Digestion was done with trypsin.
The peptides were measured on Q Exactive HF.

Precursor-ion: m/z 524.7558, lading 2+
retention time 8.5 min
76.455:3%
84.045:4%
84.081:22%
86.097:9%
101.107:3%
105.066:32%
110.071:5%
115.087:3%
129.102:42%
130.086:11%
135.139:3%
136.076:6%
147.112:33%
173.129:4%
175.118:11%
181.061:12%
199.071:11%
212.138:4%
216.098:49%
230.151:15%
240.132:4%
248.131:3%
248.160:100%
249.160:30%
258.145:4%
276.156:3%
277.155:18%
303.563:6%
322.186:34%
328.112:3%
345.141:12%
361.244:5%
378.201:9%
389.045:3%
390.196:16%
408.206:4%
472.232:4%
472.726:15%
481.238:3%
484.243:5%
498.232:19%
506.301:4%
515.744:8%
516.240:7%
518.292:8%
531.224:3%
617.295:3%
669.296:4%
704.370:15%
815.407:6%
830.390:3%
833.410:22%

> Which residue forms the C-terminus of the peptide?
K = lysine.

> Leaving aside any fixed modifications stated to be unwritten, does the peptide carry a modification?
No modifications to list.

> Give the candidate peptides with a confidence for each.
SQEWKNEK (99%)

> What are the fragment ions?
b2 216.10; y1-H2O 129.10; y1 147.11; y6 833.41; imm(K-NH3) 84.08; y3 390.20; y5 704.37; y7-NH3^2+ 472.73; b3 345.14; b2-NH3 199.07; y1-NH3 130.09; p-H2O^2+ 515.74; y4 518.29; p-NH3^2+ 516.24; y6-H2O 815.41; y2-H2O 258.15; y6-H2O^2+ 408.21; imm(E-H2O) 84.05; y7-H2O^2+ 472.23; b3-NH3 328.11; y7^2+ 481.24; b4 531.22; y2 276.16; imm(K) 101.11

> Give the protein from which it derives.
medium-chain acyl-CoA ligase (ACSM5, E1BHV3), residues 574 to 581.

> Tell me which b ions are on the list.
b2, b3 and b4.

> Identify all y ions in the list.
y1, y2, y3, y4, y5, y6 and y7.